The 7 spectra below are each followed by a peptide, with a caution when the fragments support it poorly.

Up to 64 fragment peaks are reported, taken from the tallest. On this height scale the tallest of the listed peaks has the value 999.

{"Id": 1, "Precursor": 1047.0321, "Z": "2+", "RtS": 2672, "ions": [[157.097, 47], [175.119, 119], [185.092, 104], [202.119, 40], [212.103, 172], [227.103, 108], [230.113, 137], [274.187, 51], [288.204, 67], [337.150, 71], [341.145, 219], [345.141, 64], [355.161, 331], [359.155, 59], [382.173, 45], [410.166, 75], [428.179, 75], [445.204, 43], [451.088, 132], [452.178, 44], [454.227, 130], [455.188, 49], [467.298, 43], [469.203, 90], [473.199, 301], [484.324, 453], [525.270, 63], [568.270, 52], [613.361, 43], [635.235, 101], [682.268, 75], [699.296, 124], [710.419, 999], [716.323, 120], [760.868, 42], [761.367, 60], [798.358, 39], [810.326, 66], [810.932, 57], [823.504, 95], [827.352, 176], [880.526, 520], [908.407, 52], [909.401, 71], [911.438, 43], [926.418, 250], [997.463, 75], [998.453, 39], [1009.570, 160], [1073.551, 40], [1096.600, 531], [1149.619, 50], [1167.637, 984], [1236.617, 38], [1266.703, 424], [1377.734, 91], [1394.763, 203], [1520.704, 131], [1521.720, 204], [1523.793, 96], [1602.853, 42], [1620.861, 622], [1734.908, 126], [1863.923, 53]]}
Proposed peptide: unidentified

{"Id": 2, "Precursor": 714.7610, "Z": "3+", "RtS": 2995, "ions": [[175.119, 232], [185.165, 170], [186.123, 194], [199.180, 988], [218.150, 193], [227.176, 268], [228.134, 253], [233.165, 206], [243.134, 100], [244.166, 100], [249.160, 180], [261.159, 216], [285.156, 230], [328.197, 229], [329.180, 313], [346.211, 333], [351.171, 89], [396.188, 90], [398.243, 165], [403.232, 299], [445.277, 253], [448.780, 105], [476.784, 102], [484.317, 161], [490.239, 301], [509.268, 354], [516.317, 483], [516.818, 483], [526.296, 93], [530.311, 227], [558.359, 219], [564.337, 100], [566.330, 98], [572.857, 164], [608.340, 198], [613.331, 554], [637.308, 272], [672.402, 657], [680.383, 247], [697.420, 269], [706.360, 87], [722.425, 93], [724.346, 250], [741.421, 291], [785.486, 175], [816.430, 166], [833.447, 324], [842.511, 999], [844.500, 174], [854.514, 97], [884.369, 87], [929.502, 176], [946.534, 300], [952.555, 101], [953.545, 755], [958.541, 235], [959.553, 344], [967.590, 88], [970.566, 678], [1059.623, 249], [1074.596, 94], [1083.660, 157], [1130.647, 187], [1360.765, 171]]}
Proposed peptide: LIKEIK[+57.0215]NYIQGINLVQAK (0.60) or LIK[+57.0215]EIKNYIQGINLVQAK (0.10)
The peaks do not settle the modification site.
Annotation (best match):
ion	m/z
a2	199.180
y2	218.150
b2	227.176
IN internal	228.134
EI internal	243.134
GIN internal	285.156
y6-17^2	328.197
y3-17	329.180
y3	346.211
GINL internal	398.243
y4	445.277
b7^2	448.780
b4	484.317
b8^2	530.311
y5	558.359
y6	672.402
y7	785.486
y8	842.511
y9-17	953.545
y16^2	958.541
y9	970.566
b8	1059.623
y10	1083.660
y12	1360.765

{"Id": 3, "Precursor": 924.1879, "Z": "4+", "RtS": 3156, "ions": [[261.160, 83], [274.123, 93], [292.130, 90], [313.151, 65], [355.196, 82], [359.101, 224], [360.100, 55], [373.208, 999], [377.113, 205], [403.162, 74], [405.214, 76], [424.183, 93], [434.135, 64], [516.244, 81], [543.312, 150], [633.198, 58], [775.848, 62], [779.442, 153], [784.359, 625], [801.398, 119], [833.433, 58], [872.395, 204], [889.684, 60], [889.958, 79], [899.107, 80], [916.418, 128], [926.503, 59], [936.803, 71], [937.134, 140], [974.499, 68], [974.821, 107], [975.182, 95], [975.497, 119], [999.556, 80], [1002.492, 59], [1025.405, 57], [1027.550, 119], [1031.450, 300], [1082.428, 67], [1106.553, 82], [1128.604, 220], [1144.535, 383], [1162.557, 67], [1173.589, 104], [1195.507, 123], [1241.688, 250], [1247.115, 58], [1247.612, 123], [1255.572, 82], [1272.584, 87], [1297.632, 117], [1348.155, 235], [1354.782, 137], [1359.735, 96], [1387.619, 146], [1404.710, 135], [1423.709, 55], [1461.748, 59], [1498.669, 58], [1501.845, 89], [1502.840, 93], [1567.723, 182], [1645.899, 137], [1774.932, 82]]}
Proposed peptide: unidentified

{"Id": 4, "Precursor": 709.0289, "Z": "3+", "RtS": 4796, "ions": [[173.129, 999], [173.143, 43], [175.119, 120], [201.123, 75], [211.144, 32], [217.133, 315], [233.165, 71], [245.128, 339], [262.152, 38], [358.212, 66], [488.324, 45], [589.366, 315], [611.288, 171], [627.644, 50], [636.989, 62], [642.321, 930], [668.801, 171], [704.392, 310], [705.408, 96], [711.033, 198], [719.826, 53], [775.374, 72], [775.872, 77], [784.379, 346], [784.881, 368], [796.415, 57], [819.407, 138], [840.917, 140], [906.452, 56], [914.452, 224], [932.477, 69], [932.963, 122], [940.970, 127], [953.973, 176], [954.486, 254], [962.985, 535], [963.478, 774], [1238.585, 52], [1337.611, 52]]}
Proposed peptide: TVPFLPLLGGC[+57.0215]IDDTILSR, carrying a calcium ion in place of two protons (+37.947 Da) at an undetermined site (0.90)
Annotation:
ion	m/z
a2	173.129
y1	175.119
b2	201.123
LP internal	211.144
y2-17	245.128
y2	262.152
y3-17	358.212
y4	488.324
y5	589.366
y17^3	642.321
y6	704.392
y14-18^2	775.374
y14-17^2	775.872
y14^2	784.379
y14^2 iso1	784.881
y15^2	840.917
y16^2	914.452
y17-18^2	953.973
y17^2	962.985

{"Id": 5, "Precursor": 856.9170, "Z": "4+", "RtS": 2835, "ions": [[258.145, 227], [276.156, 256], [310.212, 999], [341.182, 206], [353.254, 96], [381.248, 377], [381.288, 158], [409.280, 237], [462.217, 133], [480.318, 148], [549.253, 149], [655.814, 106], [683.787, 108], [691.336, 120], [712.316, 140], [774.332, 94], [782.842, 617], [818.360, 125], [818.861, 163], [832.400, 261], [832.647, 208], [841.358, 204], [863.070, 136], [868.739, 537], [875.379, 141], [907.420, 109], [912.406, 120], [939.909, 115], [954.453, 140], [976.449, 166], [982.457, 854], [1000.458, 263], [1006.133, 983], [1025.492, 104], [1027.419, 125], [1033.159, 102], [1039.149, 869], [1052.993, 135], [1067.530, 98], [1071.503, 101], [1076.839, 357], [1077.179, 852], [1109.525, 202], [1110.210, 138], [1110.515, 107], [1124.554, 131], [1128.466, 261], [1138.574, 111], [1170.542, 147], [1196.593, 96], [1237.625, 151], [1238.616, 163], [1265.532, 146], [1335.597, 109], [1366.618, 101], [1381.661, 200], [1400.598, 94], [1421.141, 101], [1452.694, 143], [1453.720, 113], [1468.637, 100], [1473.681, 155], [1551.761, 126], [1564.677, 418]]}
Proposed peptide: VPLVAPEDLRDDIIENAPTTHTE[+57.0215]EYSGEEK (0.85)
Annotation:
ion	m/z
y2-18	258.145
y2	276.156
b3	310.212
PLVA internal	381.248
a4	381.288
b4	409.280
y4	462.217
b5	480.318
y5	549.253
y11^2	683.787
y6	712.316
y13-17^2	774.332
y13^2	782.842
y14^2	818.360
y14^2 iso1	818.861
y7	841.358
y22^3	868.739
y15^2	875.379
y16^2	939.909
y25^3	982.457
y26^3	1006.133
y8	1027.419
y27^3	1039.149
y18^2	1052.993
y28^3	1076.839
y28^3 iso1	1077.179
y19^2	1110.515
y9	1128.466
y10	1265.532
b26-17^2	1473.681
y13	1564.677

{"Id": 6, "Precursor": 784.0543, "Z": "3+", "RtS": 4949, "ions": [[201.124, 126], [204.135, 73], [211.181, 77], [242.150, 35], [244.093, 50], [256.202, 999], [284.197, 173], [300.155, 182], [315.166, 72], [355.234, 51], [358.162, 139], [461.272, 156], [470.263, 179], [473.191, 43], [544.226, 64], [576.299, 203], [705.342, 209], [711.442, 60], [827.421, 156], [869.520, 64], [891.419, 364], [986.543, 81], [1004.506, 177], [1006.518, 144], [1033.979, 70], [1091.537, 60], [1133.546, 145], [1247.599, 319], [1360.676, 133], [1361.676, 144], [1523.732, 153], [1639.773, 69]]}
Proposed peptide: [+57.0215]-ILADLEDYLNELWEDKEGK (0.75)
Annotation:
ion	m/z
y2	204.135
NE internal	244.093
a2	256.202
b2	284.197
LAD internal	300.155
y3-18	315.166
b3	355.234
DLE internal	358.162
y4	461.272
b4	470.263
DLED internal	473.191
y5	576.299
y6	705.342
b7	827.421
y7	891.419
y8	1004.506
y17^2	1033.979
y9	1133.546
y10	1247.599
y11	1360.676
y11 iso1	1361.676
y12	1523.732

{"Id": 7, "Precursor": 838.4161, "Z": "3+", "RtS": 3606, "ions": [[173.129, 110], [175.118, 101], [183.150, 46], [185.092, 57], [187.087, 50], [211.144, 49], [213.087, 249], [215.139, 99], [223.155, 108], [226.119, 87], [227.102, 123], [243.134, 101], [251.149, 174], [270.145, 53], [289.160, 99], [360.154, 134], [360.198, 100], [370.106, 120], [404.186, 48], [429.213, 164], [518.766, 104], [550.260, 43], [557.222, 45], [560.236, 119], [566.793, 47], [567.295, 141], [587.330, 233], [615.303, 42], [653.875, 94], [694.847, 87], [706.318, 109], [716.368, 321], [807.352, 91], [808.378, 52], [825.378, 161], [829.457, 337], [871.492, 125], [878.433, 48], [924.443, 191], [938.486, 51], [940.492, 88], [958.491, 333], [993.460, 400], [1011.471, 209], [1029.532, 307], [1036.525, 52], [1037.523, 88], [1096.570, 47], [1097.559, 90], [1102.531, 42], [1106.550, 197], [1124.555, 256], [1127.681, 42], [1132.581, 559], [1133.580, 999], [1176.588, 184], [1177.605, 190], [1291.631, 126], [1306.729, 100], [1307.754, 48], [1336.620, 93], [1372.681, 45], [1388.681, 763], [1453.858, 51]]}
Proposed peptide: HLPSDSSTVSLPDFAEIENLANR picked at isotope +1 (0.99)
Annotation:
ion	m/z
y1	175.118
LP-28 internal	183.150
PS internal	185.092
LP internal	211.144
PD internal	213.087
EI-28 internal	215.139
a2	223.155
EI internal	243.134
b2	251.149
y2	289.160
PDF internal	360.154
y3	360.198
b8-18^2	404.186
b5	550.260
PDFAE internal	560.236
y5	587.330
y12^2	694.847
b7-18	706.318
y6	716.368
b8-18	807.352
b8	825.378
y7	829.457
b9	924.443
y17^2	938.486
y8-18	940.492
y8	958.491
b10-18	993.460
b10	1011.471
y9	1029.532
b11-18	1106.550
b11	1124.555
y10	1176.588
y11	1291.631
b13	1336.620
y12	1388.681

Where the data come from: The biological source of the sample is Homo sapiens. The sample: strain: HEK293T; material: cells; treatment: paclitaxel (mitotic arrest); time: mitosis; medium: DMEM with 10% fetal bovine serum; extract: anti-FLAG immunoprecipitation, in-gel digest. Digestion was done with trypsin. The measurements used Q Exactive HF as the mass spectrometer and HCD for fragmentation.